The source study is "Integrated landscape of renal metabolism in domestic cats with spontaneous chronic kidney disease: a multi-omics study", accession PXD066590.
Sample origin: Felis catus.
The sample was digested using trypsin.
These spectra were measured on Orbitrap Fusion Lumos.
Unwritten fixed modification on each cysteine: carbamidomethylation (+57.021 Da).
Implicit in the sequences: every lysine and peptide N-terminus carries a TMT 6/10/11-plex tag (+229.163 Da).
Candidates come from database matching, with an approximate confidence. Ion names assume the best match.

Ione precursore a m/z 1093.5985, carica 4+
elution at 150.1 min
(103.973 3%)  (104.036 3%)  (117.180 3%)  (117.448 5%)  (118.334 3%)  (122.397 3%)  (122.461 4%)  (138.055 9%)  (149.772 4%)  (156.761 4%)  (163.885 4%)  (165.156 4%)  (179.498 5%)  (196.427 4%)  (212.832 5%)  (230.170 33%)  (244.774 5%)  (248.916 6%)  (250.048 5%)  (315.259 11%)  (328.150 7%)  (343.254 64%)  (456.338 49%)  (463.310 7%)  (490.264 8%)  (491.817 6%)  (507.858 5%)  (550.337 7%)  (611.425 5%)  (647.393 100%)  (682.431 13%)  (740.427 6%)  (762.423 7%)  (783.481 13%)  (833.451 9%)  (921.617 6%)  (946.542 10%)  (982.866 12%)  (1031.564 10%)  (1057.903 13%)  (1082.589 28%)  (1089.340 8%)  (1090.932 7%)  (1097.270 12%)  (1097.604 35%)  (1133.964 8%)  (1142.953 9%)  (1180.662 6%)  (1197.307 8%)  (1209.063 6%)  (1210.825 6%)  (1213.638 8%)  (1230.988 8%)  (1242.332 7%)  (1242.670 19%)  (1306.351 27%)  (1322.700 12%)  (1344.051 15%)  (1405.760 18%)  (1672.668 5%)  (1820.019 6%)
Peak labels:
ion	m/z
y4	647.393
b1	343.254
b2	456.338
y25³⁺ M+1	1097.604
cleaved tag	230.170
b8	1082.589
b29³⁺ M+1	1242.670
b4	682.431
b5	783.481
y25³⁺	1097.270
a1	315.259
y7	946.542
y15²⁺	1031.564
y6	833.451
p-NH3⁴⁺	1089.340
y5	762.423
y2	463.310
b29³⁺	1242.332
internal PET	328.150
y3	550.337
Hits:
1. LLPETPSDPFAIWQITDRDYKPQVGVIADPSSK (probable)
Formula: C192[13C]12H319N44[15N]3O58 | Theoretical neutral mass: 4370.3771 Da | Bonds covered: 12 of 32 | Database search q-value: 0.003 | Protein's organism: Felis catus | Neutral mass: 4370.365 Da | Stretches of unproven order: P3-E4, P6-D8, P9-R18, D19-V26, S32-K33